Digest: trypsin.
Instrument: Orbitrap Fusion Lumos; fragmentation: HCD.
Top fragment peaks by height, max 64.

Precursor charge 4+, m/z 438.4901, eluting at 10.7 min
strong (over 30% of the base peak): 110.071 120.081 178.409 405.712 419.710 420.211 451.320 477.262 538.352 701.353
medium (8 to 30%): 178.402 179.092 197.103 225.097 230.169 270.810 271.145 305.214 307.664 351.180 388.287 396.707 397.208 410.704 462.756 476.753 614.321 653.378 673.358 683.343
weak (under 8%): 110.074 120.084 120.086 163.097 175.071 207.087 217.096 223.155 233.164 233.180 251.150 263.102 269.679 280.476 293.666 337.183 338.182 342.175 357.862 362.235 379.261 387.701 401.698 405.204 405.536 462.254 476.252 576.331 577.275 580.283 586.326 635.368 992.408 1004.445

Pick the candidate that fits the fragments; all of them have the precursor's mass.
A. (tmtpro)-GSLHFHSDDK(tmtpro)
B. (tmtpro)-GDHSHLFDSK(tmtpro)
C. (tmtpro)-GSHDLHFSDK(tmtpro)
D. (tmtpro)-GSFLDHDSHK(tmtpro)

B, peptide (tmtpro)-GDHSHLFDSK(tmtpro). b and y ions matched in the spectrum: 3 for A, 13 for B, 8 for C and 2 for D.

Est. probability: 99%
Fragment matches:
- 110.071: Imm-H
- 120.081: Imm-F
- 197.103: internal HS-CO
- 207.087: internal HS-H2O
- 223.155: internal HL-CO
- 225.097: internal HS
- 251.150: internal HL
- 263.102: internal FD
- 269.679: y2²⁺
- 305.214: intact tag
- 307.664: b3²⁺
- 338.182: internal SHL
- 342.175: b4-H2O²⁺
- 351.180: b4²⁺
- 362.235: b1
- 405.204: b8³⁺
- 405.536: b8³⁺ isotope
- 410.704: b5-H2O²⁺
- 419.710: b5²⁺
- 451.320: y1
- 476.252: b6²⁺
- 477.262: b2
- 538.352: y2
- 586.326: a3
- 614.321: b3
- 635.368: y3-H2O
- 653.378: y3
- 673.358: a4
- 683.343: b4-H2O
- 701.353: b4